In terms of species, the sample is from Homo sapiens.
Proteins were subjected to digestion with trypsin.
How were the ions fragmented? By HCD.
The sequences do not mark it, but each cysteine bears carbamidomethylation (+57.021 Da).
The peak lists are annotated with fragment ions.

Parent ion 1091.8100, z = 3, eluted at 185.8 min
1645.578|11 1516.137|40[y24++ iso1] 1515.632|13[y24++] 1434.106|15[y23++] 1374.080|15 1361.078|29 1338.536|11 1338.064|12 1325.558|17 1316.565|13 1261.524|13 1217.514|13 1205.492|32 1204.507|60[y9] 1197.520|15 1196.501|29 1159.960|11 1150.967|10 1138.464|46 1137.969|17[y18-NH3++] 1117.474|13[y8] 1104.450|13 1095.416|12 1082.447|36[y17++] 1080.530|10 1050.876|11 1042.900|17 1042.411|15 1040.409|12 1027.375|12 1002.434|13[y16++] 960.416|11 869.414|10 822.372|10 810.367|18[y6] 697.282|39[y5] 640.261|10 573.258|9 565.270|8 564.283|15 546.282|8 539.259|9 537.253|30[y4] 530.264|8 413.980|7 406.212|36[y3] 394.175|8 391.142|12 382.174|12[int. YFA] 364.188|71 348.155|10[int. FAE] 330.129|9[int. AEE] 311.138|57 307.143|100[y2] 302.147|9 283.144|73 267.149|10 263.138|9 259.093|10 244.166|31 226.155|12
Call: (carb)-TVYFAEEVQCEGNSFHKSCFLCMVCK
Conf.: probable
Modifications: carbamylation on the N-terminus
Chemical formula: C140H209N37O44S5
Calculated mass: 3272.3858 Da
Precursor error: +6.8 ppm
Matched intensity: 37%
From protein: Cysteine and glycine-rich protein 1 (CSRP1, P21291)
Organism: Homo sapiens
Measured neutral mass: 3272.408 Da